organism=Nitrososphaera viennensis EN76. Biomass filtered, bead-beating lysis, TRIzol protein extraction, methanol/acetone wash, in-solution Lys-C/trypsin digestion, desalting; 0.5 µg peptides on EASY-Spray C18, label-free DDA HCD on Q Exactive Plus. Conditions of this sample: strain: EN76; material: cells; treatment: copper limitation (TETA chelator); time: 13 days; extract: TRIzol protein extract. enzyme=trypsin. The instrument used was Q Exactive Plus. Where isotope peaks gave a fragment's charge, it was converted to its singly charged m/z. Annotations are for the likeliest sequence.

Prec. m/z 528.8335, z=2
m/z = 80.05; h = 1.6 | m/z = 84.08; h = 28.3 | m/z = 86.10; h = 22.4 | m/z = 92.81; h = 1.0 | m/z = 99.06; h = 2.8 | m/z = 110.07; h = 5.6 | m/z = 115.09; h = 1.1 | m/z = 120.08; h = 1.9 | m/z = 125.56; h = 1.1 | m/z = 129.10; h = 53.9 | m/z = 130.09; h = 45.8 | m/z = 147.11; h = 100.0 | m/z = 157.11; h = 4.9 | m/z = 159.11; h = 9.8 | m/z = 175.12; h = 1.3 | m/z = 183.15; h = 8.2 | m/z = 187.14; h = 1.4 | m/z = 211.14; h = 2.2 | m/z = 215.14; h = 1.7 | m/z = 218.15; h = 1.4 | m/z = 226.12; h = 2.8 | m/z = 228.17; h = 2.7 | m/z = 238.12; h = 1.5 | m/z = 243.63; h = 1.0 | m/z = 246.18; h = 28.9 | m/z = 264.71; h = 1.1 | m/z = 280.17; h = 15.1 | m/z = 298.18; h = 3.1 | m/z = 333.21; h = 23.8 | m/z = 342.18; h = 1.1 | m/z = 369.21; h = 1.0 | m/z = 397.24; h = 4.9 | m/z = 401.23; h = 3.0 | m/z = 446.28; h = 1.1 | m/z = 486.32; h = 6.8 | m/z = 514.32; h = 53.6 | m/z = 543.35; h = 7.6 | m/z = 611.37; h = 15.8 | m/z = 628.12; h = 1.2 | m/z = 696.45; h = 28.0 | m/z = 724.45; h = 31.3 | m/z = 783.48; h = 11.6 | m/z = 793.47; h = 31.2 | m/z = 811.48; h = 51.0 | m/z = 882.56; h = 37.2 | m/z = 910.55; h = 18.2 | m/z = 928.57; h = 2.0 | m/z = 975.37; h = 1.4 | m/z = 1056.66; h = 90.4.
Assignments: y1 +K (147.11) | y2 +V (246.18) | y3 +S (333.21) | y5 +PI (543.35) | b3 +RIM (401.23) | b4 +L (514.32) | b5 +P (611.37) | b6 +I (724.45) | b7 +S (811.48) | b8 +V (910.55) | y1-H2O (129.10) | y1-NH3 (130.09) | y2-H2O (228.17) | y4-NH3^2+ (215.14) | y8-H2O (882.56) | b7-H2O (793.47) | b7-H2O^2+ (397.24) | a4 (486.32) | a6 (696.45) | parent (1056.66) | internal LP-CO (183.15) | internal LP (211.14) | internal PIS-H2O (280.17) | internal PIS (298.18) | internal MLP (342.18) | immonium K-NH3 (84.08) | immonium L/I (86.10)
Suggested sequence: RIMLPISVK, firm
Molecular formula: C48H89N13O11S | Monoisotopic mass: 1055.6525 Da | Mass error: -0.1 ppm | Bond coverage: 6 of 8 | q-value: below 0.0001 | From protein: Heat-shock protein Hsp21 (hsp21, A0A060HNM8) | Position in protein: 89-97 | Organism: Nitrososphaera viennensis | Residues the ladder does not order: R1-M3